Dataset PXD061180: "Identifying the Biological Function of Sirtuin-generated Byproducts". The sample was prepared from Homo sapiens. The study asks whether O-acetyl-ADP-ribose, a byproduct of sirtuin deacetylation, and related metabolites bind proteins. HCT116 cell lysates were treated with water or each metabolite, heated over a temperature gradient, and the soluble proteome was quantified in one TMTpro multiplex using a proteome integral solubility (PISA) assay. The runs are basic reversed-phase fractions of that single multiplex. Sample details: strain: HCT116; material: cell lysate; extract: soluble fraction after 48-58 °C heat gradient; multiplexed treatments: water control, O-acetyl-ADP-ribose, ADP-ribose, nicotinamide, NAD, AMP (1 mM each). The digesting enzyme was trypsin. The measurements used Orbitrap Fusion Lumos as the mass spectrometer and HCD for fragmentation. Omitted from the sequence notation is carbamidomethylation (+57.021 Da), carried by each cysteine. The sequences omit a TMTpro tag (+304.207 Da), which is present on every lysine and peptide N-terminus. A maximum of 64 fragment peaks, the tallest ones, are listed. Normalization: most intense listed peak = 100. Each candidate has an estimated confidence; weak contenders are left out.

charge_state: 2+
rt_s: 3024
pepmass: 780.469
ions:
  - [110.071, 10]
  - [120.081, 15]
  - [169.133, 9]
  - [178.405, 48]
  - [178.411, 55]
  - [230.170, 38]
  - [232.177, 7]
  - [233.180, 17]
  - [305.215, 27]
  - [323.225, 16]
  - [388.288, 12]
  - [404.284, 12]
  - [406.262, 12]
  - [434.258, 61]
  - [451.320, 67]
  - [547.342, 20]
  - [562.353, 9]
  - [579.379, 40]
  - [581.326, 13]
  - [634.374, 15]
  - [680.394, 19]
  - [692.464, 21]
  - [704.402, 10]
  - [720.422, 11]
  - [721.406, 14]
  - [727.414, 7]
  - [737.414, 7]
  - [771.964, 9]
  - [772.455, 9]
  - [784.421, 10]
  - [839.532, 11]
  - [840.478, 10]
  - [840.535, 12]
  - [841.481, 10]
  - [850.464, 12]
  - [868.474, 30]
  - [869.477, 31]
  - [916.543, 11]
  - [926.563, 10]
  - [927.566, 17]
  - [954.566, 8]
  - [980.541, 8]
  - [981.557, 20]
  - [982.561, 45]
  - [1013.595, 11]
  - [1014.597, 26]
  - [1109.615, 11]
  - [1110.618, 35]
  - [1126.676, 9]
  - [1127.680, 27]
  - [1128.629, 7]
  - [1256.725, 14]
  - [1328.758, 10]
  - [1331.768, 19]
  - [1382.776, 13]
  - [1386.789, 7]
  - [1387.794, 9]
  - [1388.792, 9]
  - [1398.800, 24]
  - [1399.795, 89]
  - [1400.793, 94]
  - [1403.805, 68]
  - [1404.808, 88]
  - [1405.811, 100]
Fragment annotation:
* 451.320 = y1
* 434.258 = b1
* 579.379 = y2
* 869.477 = b5 iso1
* 868.474 = b5
* 305.215 = cleaved tag
* 692.464 = y3
* 981.557 = b6
* 547.342 = b2
* 634.374 = b3
* 120.081 = immonium F
* 721.406 = b4
* 850.464 = b5-18
* 406.262 = a1
* 840.535 = y4 iso1
* 839.532 = y4
* 1109.615 = b7
* 1013.595 = y6
* 841.481 = a5 iso1
* 926.563 = y5
* 840.478 = a5
* 562.353 = y2-17
* 1126.676 = y7
Sequence: ELSSFIQK [confident]
Formula: C59[13C]14H120N12[15N]4O20; Theoretical neutral mass: 1558.9216 Da; Backbone bonds with an ion: 7 of 7; Protein match: Vitamin D-binding protein (GC, Q3MHN5); Taxon: Bos taurus; Precursor neutral mass: 1558.923 Da; Residues whose order the peaks leave open: none